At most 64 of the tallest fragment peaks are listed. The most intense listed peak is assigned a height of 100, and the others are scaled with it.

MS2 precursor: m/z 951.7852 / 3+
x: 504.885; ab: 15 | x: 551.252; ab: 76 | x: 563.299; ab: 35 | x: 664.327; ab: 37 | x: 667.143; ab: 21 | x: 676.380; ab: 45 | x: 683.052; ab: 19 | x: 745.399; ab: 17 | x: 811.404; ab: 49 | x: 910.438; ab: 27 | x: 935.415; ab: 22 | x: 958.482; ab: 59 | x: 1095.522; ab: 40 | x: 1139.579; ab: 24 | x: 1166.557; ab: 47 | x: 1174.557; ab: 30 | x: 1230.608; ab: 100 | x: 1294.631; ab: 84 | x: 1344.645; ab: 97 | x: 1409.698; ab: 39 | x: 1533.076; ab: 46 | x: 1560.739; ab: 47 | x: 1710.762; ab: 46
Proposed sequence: HTGPGILSM[+15.9949]ANAGANTNGSQFFIC[+57.0215]TE[+14.0157]K, 0.30; alternatively HTGPGILSM[+15.9949]ANAGANTNGSQFFIC[+57.0215]TEK[+14.0157], 0.05
Labelled peaks, taking the likeliest candidate:
y11: 1344.645
b14: 1294.631
y4: 551.252
y7: 958.482
y6: 811.404
b12: 1166.557
b7: 676.380
b11: 1095.522
y5: 664.327
b6: 563.299
b9: 910.438
b8-H2O: 745.399

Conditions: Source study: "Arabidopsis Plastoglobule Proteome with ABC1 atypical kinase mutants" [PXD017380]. The sample material stems from Arabidopsis thaliana. Sample details: strain: Col-0; time: 2.5 weeks growth; medium: soil, 16 hour photoperiod. The protease used was trypsin. The experiment used Q Exactive as its mass spectrometer.